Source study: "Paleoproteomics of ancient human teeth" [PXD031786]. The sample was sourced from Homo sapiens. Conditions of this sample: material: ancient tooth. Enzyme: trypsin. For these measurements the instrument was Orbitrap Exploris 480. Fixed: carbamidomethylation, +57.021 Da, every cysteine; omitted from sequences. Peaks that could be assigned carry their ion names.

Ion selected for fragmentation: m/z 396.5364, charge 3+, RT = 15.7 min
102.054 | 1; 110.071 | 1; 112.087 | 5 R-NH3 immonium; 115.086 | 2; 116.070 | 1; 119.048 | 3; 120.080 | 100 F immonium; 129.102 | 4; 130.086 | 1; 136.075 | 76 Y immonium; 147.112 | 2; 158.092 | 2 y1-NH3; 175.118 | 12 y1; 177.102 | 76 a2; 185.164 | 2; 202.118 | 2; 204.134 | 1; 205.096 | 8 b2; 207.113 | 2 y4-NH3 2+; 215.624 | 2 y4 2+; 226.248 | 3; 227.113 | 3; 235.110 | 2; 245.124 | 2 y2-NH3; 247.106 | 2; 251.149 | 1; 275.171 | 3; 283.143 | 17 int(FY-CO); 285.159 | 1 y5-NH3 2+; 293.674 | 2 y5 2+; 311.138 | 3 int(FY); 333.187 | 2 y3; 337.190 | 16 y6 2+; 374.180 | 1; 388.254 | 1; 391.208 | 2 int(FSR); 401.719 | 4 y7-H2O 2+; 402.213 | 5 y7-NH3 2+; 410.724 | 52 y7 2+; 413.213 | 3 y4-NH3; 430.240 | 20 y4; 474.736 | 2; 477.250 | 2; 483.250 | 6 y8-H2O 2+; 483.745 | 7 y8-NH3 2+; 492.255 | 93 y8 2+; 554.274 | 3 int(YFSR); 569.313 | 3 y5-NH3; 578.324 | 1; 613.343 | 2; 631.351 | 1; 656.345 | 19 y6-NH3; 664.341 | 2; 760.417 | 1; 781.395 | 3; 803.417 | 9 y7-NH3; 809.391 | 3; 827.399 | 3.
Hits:
* GFYFSRPASR 99%
Molecular formula: C55H78N16O14; Theoretical neutral mass: 1186.5883 Da; Bonds covered: 7 of 9; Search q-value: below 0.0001; From protein: Insulin-like growth factor 2 (IGF2, P01344); Location: 49-58; Taxon: Homo sapiens; Order not shown by the fragments: G1-F2, A8-S9